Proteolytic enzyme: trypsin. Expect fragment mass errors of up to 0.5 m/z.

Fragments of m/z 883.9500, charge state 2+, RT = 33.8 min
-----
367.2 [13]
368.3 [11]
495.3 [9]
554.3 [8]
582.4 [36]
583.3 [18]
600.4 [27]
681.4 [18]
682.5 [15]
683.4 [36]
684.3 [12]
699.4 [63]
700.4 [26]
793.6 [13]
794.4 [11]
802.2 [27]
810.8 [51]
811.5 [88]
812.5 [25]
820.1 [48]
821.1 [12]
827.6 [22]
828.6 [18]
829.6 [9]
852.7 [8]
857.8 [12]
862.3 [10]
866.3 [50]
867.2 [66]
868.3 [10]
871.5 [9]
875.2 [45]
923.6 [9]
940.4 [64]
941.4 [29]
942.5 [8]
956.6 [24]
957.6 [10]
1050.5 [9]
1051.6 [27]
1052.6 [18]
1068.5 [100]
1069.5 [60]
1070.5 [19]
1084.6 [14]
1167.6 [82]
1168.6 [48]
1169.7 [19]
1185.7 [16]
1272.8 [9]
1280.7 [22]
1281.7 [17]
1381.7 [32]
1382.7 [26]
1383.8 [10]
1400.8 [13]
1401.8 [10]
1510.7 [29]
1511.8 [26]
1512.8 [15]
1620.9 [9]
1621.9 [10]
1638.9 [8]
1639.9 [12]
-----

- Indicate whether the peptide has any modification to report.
  Negative.

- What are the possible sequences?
  KQETLVQEQTSQGYK (prob. 99%)

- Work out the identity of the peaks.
  367.2,y3
495.3,y4
582.4,y5
600.4,b5
681.4,b6-H2O
683.4,y6
684.3,y6 13C
699.4,b6
700.4,b6 13C
811.5,y7
812.5,y7 13C
820.1,y14^2
827.6,b7
875.2,precursor-H2O^2
940.4,y8
941.4,y8 13C
956.6,b8
957.6,b8 13C
1050.5,y9-H2O
1068.5,y9
1069.5,y9 13C
1084.6,b9
1167.6,y10
1168.6,y10 13C
1185.7,b10
1280.7,y11
1281.7,y11 13C
1381.7,y12
1400.8,b12
1401.8,b12 13C
1510.7,y13
1511.8,y13 13C
1620.9,b14
1638.9,y14

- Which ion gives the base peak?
  m/z 1068.5 represents y9, namely the last 9 residues (QEQTSQGYK), charge 1+.

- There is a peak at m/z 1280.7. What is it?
  The ion at m/z 1280.7 is y11, corresponding to the last 11 residues (LVQEQTSQGYK), charge 1+.

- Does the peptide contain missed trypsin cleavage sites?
  Total missed: 1 (after K1).

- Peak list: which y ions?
  y3, y4, y5, y6, y7, y8, y9, y10, y11, y12, y13 and y14.